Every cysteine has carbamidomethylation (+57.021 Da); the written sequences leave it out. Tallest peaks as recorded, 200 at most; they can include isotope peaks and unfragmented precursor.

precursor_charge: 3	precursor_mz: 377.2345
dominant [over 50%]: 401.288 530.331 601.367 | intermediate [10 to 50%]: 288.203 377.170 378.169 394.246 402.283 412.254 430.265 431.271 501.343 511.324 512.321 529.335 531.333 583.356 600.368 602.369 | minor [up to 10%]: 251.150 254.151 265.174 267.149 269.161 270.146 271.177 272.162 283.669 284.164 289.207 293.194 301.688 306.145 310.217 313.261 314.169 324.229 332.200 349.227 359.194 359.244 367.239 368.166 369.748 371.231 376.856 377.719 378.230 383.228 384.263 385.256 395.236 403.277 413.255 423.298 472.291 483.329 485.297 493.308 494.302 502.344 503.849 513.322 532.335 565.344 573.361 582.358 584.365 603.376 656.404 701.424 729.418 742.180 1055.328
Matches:
1. KISTVAELIR	confident
Calculated monoisotopic mass: 1128.6867 Da
Error: -4.4 ppm
Protein match: Large ribosomal subunit protein uL22 (rplV, Q1D770)
Location: 16-25
Taxon: Myxococcus xanthus
Peaks accounted for: 254.151: internal TVA-H2O, 265.174: b5++, 271.177: y2-NH3, 272.162: internal TVA, 288.203: y2, 289.207: y2 iso1, 314.169: internal AEL, 359.194: internal STVA, 371.231: p-H2O+++, 384.263: y3-NH3, 401.288: y3, 412.254: b4-H2O, 413.255: b4-H2O iso1, 430.265: b4, 431.271: b4 iso1, 501.343: a5, 502.344: a5 iso1, 511.324: b5-H2O, 512.321: y4-H2O, 513.322: y4-H2O iso1, 529.335: b5, 530.331: y4, 531.333: y4 iso1, 532.335: y4 iso2, 582.358: b6-H2O, 600.368: b6, 601.367: y5, 602.369: y5 iso1, 603.376: y5 iso2, 701.424: a7, 729.418: b7

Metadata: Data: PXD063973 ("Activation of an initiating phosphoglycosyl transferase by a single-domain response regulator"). The sample comes from Myxococcus xanthus DK 1622. The sample: strain: DK1622 background; material: cells. Digestion of the proteins employed trypsin. MS/MS on Orbitrap Exploris 480, fragmentation by HCD.